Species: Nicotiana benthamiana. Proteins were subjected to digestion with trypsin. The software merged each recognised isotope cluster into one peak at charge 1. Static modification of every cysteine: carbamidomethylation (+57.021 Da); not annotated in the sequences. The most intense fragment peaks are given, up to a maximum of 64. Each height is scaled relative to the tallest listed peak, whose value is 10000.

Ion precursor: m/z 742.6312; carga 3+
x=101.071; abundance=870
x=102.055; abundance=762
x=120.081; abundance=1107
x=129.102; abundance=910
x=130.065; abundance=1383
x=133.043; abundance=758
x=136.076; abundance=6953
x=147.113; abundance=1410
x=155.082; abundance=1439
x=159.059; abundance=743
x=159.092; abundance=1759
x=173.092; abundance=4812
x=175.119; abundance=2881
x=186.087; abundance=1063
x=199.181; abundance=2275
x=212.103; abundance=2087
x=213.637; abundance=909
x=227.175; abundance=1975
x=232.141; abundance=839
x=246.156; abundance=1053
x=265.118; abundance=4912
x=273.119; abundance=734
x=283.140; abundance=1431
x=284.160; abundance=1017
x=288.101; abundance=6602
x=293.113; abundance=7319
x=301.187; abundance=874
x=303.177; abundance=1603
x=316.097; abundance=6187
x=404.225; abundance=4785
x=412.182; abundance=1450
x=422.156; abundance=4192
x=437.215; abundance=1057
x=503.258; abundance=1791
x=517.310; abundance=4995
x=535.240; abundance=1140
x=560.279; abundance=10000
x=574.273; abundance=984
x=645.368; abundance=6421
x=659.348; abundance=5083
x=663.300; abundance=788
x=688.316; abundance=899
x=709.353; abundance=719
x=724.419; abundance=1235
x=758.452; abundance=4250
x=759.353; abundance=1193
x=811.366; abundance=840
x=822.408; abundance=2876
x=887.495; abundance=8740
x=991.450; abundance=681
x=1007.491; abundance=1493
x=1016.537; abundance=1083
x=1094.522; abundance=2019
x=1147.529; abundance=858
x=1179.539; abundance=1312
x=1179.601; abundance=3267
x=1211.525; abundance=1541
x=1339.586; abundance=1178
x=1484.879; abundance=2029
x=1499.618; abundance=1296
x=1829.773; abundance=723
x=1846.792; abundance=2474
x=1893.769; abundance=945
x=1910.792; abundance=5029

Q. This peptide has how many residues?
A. Residues: 19.

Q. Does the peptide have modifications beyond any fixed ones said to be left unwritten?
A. Yes, list an acetaldehyde adduct on the N-terminus and oxidation on M13.

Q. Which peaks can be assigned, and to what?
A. E immonium = 102.055, F immonium = 120.081, C(cam) immonium = 133.043, y(1) = 175.119, internal GAG = 186.087, y(2)-17 = 273.119, internal PNA = 283.140, a(2) = 288.101, b(2) = 316.097, internal PNAE = 412.182, y(3) = 437.215, y(4) = 574.273, y(5) = 688.316, y(6) = 759.353, y(10)-64 = 1147.529, y(10) = 1211.525, y(12) = 1339.586, y(13) = 1499.618, y(17)-64 = 1846.792, y(17)-17 = 1893.769, y(17) = 1910.792

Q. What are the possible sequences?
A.
1) (+26.02)-ECPNAECGAGTFM(+15.99)ANHFDR, probability 0.85

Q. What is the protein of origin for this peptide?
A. Ubiquitin-40S ribosomal protein S27a-like (LOC104225033, A0A1U7WCX2, Nicotiana sylvestris), residues 120 to 138 (not unique: other genes encoding it, 3).

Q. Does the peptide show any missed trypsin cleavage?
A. No missed cleavages.

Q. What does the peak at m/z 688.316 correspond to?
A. The peak at m/z 688.316 belongs to y(5), i.e. the last 5 residues (NHFDR), charge 1+.

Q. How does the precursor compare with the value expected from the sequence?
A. With a calculated m/z of 742.6314, the error comes to -0.3 ppm.